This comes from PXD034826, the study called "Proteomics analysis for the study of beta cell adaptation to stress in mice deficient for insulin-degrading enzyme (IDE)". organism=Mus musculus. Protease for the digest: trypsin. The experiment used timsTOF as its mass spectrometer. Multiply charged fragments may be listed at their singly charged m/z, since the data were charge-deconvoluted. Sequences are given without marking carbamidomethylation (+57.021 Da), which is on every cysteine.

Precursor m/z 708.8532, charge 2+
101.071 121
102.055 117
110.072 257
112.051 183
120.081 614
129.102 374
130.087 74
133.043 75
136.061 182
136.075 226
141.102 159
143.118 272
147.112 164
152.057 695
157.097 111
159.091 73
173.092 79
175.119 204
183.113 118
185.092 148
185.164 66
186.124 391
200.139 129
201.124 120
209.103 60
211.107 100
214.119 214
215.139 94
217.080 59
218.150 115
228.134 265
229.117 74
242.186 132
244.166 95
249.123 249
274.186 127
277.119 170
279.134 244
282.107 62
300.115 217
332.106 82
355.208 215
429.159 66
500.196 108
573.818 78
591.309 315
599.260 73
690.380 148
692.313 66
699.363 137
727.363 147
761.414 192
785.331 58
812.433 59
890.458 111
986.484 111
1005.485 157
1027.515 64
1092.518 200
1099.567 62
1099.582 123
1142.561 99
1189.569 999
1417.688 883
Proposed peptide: INPSDEAVSTEVR (prob. 99%)
Mods: none; Precursor error: +1.8 ppm; Share of listed intensity explained: 28%; Cleavages seen: 9 of 12; Protein: Microtubule-associated protein 1B (Map1b, P14873); Organism: Mus musculus; Precursor neutral mass: 1415.692 Da; Peptide ends: one end was not made by the enzyme
Peak identities: 175.119 [y1], 274.186 [y2], 591.309 [y5], 690.380 [y6], 761.414 [y7], 890.458 [y8], 1005.485 [y9], 1092.518 [y10], 1189.569 [y11], 228.134 [b2], 211.107 [b2-NH3], 200.139 [a2], 332.106 [int. SDE], 429.159 [int. PSDE], 500.196 [int. PSDEA], 102.055 [immonium E]